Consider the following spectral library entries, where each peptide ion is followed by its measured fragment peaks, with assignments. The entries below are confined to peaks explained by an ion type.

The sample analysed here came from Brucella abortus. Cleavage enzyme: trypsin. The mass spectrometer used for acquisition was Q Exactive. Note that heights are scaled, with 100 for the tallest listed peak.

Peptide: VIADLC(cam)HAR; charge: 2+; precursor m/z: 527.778
842.3992 (100) = y7
771.3482 (16) = y6
656.3260 (31) = y5
543.2422 (13) = y4
213.1602 (15) = b2
185.1654 (57) = a2
175.1192 (13) = y1
Reliability: confident

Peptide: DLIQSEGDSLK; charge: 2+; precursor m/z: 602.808
976.4999 (29) = y9
863.4133 (45) = y8
846.3873 (65) = y8-NH3
845.4008 (26) = y8-H2O
735.3522 (92) = y7
648.3184 (15) = y6
630.3069 (6) = y6-H2O
519.2789 (25) = y5
462.2549 (3) = y4
442.2689 (6) = int LIQS
432.2149 (2) = y8²⁺
423.2033 (11) = y8-H2O²⁺
389.1339 (3) = int SEGD
347.2296 (21) = y3
342.2030 (8) = b3
329.1832 (17) = int IQS
311.1708 (5) = int IQS-H2O
242.1503 (15) = int IQ
229.1188 (73) = b2
216.0988 (2) = int QS
201.1239 (100) = a2
198.0880 (2) = int QS-H2O
147.1134 (10) = y1
129.1028 (20) = y1-H2O
Reliability: confident